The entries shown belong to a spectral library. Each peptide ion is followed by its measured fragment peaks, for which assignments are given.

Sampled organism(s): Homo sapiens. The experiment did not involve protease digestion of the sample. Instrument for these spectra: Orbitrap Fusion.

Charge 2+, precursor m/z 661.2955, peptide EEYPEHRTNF
(900.434, 10000) (y7)
(674.338, 3059) (y5)
(136.076, 1868) (immonium Y)
(803.381, 1752) (y6)
(259.093, 1360) (b2)
(1063.496, 1318) (y8)
(231.098, 1111) (a2)
(241.082, 789) (b2-18)
(173.439, 750)
(753.366, 635)
(959.668, 530)
(537.278, 483) (y4)
(871.929, 469)
(871.811, 374)
(578.756, 315) (b9(2+))
(883.406, 312) (y7-17)
(199.108, 296) (int. PE-28)
(173.448, 286)
(313.919, 286)
(417.887, 284)
(313.871, 281)
(479.333, 269)
(532.257, 269) (y8(2+))
(313.896, 263)
(368.179, 247)
(350.202, 237)
(417.925, 237)
(417.842, 235)
(669.512, 220)
(772.516, 217)
(227.103, 214) (int. PE)
(528.588, 201)
(337.673, 197) (y5(2+))
(110.071, 193) (immonium H)
(475.769, 184)
(313.939, 184)
(417.154, 184)
(276.734, 183)
(102.055, 181) (a1)
(129.102, 177)
(361.114, 173)
(342.046, 165)
(503.238, 157)
(307.424, 145)
(167.658, 117)
(162.624, 114)
(144.412, 114)
Estimated probability: 0.99